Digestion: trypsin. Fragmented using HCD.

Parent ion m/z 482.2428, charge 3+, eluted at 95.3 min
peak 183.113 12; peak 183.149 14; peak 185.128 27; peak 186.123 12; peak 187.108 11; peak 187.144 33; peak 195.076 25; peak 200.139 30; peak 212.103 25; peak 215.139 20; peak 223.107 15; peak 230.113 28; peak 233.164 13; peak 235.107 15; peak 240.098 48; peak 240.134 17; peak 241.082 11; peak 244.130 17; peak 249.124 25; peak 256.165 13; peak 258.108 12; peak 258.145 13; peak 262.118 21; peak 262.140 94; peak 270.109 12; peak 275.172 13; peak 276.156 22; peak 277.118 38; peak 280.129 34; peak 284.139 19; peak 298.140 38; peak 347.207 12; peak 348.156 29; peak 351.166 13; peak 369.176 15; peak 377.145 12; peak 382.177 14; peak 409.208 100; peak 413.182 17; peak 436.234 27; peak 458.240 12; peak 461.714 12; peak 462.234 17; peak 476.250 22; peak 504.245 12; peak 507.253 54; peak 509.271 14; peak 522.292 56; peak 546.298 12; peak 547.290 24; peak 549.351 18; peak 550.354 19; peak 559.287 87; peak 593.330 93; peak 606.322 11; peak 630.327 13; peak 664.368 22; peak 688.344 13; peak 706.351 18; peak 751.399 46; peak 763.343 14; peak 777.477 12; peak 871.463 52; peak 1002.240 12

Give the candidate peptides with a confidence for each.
{"AKFEAM[+15.9949]SAALFDK": "99%"}

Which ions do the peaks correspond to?
y3 at 409.208, y2 at 262.140, y5 at 593.330, y4 at 522.292, y7 at 751.399, b2 at 200.139, int. FEA at 348.156, b4-NH3++ at 230.113, b5 at 547.290, b4 at 476.250, y6 at 664.368, y2-H2O at 244.130, b7-H2O at 763.343, b7-H2O++ at 382.177, int. AAL at 256.165, b6-CH4SO at 630.327, b2-NH3 at 183.113, b3 at 347.207, b4-H2O at 458.240

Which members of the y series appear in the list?
y2, y3, y4, y5, y6 and y7.

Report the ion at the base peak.
m/z 409.208 represents y3, namely the last 3 residues (FDK), charge 1+.

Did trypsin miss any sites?
Yes; the enzyme missed 1, after K2.